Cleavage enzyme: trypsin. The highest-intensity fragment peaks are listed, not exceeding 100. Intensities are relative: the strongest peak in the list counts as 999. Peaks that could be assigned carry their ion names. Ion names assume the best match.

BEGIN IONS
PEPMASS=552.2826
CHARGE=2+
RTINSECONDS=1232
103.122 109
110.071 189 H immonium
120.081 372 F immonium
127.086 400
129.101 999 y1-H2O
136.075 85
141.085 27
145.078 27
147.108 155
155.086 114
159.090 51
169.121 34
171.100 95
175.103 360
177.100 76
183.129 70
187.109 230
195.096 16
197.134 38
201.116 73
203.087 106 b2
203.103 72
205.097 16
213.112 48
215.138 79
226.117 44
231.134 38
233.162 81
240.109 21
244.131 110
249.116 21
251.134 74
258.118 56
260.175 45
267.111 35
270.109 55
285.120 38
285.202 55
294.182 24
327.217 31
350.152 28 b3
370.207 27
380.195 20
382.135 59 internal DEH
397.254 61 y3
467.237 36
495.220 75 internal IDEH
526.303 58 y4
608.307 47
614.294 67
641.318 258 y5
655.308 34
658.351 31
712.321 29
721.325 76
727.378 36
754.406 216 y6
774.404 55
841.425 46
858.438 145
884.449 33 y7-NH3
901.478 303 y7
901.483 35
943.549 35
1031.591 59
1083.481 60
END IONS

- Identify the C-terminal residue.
  That is lysine (K).

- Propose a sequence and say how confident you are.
  * AMFIDEHLK: firm

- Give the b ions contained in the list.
  b2 and b3.

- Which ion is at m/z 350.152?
  Ion: b3. m/z: 350.152. Corresponds to the first 3 residues (AMF), charge 1+.

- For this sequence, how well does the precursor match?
  From the calculated m/z, 552.2813, an error of +2.3 ppm follows.